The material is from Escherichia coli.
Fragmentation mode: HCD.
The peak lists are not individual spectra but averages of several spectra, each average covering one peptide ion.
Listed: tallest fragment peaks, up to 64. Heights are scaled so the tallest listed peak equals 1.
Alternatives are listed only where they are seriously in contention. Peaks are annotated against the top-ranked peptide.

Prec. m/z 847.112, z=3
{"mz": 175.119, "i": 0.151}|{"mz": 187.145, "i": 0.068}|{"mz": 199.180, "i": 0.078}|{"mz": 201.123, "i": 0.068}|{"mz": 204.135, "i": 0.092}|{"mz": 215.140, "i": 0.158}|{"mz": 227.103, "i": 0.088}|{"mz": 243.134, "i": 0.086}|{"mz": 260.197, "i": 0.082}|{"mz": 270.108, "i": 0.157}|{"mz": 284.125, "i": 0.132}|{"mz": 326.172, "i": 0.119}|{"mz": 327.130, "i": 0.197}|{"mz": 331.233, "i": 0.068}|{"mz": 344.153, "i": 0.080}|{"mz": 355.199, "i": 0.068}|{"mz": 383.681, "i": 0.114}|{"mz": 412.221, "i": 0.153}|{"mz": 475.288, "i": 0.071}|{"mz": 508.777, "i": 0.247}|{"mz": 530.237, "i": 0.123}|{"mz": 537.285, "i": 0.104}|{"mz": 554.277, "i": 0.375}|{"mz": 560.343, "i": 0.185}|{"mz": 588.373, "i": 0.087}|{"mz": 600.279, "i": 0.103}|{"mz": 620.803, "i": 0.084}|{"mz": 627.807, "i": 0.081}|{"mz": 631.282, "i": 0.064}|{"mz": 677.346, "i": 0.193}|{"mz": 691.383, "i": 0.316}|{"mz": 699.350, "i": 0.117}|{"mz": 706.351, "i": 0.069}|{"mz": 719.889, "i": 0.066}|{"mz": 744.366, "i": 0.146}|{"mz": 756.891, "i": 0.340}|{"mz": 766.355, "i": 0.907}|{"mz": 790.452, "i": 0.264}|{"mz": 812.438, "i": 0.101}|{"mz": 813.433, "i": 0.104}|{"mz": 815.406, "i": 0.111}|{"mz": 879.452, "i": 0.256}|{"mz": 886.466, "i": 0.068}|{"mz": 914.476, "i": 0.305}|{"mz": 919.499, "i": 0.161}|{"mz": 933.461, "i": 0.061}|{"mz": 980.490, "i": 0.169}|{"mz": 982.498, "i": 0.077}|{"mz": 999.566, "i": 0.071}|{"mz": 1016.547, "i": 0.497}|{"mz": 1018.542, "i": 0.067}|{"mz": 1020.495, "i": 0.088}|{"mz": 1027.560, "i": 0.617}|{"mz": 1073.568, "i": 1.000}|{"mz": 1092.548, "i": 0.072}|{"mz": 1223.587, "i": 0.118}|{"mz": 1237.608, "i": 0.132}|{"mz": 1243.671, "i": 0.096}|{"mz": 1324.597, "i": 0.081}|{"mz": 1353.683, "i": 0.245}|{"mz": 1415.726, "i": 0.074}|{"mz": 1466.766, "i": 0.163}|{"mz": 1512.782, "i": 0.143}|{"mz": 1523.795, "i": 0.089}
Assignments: [(1073.568, "y10"), (1027.560, "b9"), (1016.547, "y9"), (756.891, "y15++"), (691.383, "y6"), (914.476, "b8"), (790.452, "y7"), (508.777, "y9++"), (1353.683, "b13"), (327.130, "internal-PGDG"), (677.346, "b13++"), (560.343, "y5"), (1466.766, "b14"), (919.499, "y8"), (270.108, "internal-PGD"), (744.366, "b6"), (1512.782, "y15"), (284.125, "internal-GPE"), (326.172, "internal-PEV"), (815.406, "b7"), (537.285, "y10++"), (813.433, "y16++"), (1243.671, "y12"), (1523.795, "b15"), (227.103, "internal-PE"), (260.197, "y2"), (1415.726, "y14"), (999.566, "a9"), (331.233, "y3"), (631.282, "b5")]
Top hit: SKN[Deamidated]YHIAVLPGDGIGPEVMTQALK 99%
Modifications: deamidation on N3 | Chemical formula: C113H183N29O35S | Theoretical neutral mass: 2538.3152 Da | Bonds covered: 16 of 23 | Source protein: 3-isopropylmalate dehydrogenase (leuB, P30125) | Residues: 2-25 | Species: Escherichia coli